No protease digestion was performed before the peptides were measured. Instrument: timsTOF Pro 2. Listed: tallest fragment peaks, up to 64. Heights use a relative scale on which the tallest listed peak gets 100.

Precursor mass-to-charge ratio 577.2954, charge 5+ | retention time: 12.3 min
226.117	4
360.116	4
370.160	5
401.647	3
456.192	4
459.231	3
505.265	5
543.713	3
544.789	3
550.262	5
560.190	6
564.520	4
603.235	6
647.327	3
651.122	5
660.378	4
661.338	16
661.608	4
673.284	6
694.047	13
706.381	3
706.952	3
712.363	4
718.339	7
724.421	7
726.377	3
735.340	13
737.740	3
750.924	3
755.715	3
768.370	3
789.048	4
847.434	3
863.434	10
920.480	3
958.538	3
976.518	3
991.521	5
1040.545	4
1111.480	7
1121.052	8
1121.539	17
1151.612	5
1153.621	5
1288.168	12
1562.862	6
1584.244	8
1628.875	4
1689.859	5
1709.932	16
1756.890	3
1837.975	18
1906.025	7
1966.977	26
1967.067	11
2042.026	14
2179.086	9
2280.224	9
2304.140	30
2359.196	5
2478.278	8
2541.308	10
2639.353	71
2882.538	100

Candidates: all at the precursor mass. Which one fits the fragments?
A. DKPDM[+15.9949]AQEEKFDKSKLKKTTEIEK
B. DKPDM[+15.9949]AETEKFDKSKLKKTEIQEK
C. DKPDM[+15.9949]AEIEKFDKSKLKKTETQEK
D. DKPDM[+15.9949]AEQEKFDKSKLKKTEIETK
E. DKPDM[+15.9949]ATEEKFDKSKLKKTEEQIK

Choice C, DKPDM[+15.9949]AEIEKFDKSKLKKTETQEK. b and y ions with a match: 6 for A, 7 for B, 17 for C, 7 for D and 5 for E.

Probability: 99%
Labelled peaks: b2-H2O = 226.117 | int PDM[+15.9949] = 360.116 | b4 = 456.192 | y4 = 505.265 | int PDM[+15.9949]AE = 560.190 | b5 = 603.235 | y11++ = 660.378 | int PDM[+15.9949]AEI = 673.284 | y17+++ = 694.047 | b12++ = 718.339 | y12++ = 724.421 | y6 = 735.340 | y7 = 863.434 | y8 = 991.521 | y17++ = 1040.545 | y13 = 1562.862 | y14 = 1709.932 | y15 = 1837.975 | y16 = 1967.067 | y19 = 2280.224 | y21-CH4SO = 2478.278 | y22 = 2639.353